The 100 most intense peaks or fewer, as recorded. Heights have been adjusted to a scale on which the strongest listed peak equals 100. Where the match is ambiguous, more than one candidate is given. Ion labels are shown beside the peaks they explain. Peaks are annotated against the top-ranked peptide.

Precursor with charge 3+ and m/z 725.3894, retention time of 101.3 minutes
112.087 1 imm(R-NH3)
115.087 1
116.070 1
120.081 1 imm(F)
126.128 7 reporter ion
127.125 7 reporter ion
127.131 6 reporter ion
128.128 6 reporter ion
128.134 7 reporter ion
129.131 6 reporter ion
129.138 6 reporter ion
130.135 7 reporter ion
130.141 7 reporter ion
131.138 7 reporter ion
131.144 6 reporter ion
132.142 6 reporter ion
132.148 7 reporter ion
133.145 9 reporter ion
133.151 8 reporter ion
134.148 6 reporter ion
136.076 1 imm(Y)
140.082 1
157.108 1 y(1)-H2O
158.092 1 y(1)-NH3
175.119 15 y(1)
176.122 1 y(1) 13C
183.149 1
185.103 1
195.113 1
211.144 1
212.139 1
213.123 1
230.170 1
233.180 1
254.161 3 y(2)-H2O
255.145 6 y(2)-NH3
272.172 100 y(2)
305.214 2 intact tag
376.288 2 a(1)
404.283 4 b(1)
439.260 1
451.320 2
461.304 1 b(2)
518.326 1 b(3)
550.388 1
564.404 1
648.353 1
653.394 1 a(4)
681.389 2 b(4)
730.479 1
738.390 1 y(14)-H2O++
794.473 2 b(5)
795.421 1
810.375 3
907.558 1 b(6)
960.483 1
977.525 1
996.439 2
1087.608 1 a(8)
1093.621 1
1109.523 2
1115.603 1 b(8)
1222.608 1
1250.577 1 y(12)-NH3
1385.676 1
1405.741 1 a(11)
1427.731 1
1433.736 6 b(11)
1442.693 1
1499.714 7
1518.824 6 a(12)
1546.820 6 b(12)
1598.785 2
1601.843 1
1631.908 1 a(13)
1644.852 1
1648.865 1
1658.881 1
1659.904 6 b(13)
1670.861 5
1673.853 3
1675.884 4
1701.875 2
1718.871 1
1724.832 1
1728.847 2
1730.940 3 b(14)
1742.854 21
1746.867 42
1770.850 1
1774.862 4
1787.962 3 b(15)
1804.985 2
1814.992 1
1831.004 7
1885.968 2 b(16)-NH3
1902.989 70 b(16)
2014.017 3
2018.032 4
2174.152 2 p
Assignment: [TMTpro]-VGGYILGEFGNLIAGDPR, carrying a sodium ion in place of a proton (+21.982 Da) at an undetermined site
ID confidence: highly likely, 90%
Runners-up: none close
Measured neutral mass: 2173.146 Da

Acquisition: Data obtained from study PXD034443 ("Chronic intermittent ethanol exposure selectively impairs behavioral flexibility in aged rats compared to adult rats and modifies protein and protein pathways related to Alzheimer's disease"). The sample originates from Rattus norvegicus. Recorded for this sample: material: hippocampus; time: young adult (8 weeks old at start); tmt mix: ethanol gavage and water gavage rats; fraction: 14. The proteins underwent trypsin digestion. Tandem mass spectra were obtained on Q Exactive HF.